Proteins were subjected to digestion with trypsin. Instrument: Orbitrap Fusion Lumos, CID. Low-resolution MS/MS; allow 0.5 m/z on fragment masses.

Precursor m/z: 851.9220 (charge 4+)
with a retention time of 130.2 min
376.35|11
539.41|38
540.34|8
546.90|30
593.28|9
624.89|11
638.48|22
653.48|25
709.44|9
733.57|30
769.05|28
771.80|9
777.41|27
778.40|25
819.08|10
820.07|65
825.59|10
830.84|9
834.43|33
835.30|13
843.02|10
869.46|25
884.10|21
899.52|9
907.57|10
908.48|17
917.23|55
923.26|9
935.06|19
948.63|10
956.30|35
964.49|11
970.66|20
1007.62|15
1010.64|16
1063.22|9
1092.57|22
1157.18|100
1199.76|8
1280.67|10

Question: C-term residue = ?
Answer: K, lysine.

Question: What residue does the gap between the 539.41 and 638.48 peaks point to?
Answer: A gap of 99.07 fits valine (V), residue mass 99.07.

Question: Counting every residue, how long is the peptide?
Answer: The peptide has 27 residues.

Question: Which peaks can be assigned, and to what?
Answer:
mz,ion
376.35,y1 +K(tmt)
539.41,y2 +Y
638.48,y3 +V
709.44,y4 +A
1092.57,y8
546.90,y8++
624.89,y9++ +R
653.48,y10++ +G
733.57,y11++ +C(cam)
769.05,y12++ +A
834.43,y13++ +M
884.10,y14++ +V
948.63,y15++ +E
1063.22,y17++ +TQ
1199.76,y19++ +C(cam)I
1007.62,b8
1280.67,b10 +C(cam)I
820.07,b13++ +TQE
869.46,b14++ +V
935.06,b15++ +M
970.66,b16++ +A
1157.18,b19++ +C(cam)GR
825.59,y13-H2O++
540.34,y2 13C

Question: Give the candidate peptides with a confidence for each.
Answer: (tmt)-VGM(ox)GC(cam)GSIC(cam)ITQEVMAC(cam)GRPQGTAVYK(tmt)
Confidence in the match: near certain, 99%